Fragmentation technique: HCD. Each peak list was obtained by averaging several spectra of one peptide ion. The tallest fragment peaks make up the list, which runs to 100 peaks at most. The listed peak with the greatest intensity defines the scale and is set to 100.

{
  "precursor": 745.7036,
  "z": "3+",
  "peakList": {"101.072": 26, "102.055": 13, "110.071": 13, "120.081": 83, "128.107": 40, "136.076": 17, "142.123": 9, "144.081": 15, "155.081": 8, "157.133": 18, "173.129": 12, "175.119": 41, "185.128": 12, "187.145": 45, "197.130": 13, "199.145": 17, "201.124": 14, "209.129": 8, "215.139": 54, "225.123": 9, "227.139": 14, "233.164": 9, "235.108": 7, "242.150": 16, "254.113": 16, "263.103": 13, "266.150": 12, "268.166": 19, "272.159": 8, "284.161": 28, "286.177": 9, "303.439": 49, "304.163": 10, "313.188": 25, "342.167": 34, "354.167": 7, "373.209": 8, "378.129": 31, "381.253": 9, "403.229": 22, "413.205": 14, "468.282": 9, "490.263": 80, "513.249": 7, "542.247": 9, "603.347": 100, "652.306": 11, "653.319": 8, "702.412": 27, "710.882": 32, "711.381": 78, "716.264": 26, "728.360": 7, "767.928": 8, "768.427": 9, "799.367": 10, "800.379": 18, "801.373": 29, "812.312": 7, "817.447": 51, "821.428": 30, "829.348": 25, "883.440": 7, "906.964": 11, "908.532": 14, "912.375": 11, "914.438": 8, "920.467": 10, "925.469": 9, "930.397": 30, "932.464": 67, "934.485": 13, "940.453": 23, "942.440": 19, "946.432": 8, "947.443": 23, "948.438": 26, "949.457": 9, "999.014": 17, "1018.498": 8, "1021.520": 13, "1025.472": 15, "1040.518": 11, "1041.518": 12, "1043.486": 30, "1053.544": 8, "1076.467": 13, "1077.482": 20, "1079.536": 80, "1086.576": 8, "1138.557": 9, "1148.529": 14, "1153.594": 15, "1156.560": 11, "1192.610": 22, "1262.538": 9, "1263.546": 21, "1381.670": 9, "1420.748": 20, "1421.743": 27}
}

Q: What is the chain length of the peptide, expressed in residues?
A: Residue count: 19.

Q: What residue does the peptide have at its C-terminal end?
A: Arginine, symbol R.

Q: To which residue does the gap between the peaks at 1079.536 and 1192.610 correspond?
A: A difference of 113.074 is observed; it matches leucine or isoleucine (L/I), residue mass 113.084.

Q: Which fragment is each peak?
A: y1 175.119, y2 304.163, y3 403.229, y4 490.263, y5 603.347, y6 702.412, y7 817.447, y8 932.464, y9 1079.536, y10 1192.610, b2 215.139, b7 801.373, b8 930.397, b9 1043.486, b10 1156.560, b2-H2O 197.130, b8-H2O 912.375, b9-H2O 1025.472, b10-H2O 1138.557, a2 187.145, LS-CO internal 173.129, LS internal 201.124, FD-CO internal 235.108, FD internal 263.103, FDD internal 378.129, PSNC[+57.0215]QE internal 716.264, Imm-Q 101.072, Imm-E 102.055, Imm-F 120.081

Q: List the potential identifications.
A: LTPSNC[+57.0215]QELLFDDVLSVER, probability 99%

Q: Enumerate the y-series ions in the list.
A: y1, y2, y3, y4, y5, y6, y7, y8, y9 and y10.

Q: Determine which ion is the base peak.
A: m/z 603.347 is due to y5, that is, the last 5 residues (LSVER), charge 1+.

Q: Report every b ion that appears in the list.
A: b2, b7, b8, b9 and b10.